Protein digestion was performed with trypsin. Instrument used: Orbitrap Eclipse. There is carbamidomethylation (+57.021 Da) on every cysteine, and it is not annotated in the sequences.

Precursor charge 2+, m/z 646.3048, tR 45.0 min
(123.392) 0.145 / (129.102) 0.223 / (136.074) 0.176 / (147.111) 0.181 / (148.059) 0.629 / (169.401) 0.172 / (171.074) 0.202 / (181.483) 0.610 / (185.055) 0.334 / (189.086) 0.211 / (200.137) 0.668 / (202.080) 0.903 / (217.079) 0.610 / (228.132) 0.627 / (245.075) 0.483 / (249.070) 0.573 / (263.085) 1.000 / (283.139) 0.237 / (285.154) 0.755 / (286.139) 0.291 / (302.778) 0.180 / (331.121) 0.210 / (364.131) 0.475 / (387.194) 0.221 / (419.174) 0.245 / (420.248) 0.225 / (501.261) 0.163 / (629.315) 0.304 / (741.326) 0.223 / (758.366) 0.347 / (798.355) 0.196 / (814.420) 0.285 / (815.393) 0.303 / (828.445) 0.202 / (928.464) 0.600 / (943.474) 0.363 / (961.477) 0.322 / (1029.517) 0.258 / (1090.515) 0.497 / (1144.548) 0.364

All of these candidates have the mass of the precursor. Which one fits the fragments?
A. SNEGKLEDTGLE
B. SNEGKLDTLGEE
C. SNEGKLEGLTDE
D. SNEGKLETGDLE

Final answer: C, SNEGKLEGLTDE.

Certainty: near certain
Ion assignments:
148.059 → y1
185.055 → b2-17
189.086 → TD-28 internal
202.080 → b2
217.079 → TD internal
245.075 → y2-18
263.085 → y2
331.121 → b3
364.131 → y3
629.315 → b6
741.326 → b7-17
758.366 → b7
798.355 → b8-17
815.393 → b8
928.464 → b9
943.474 → y9-18
961.477 → y9
1029.517 → b10
1090.515 → y10
1144.548 → b11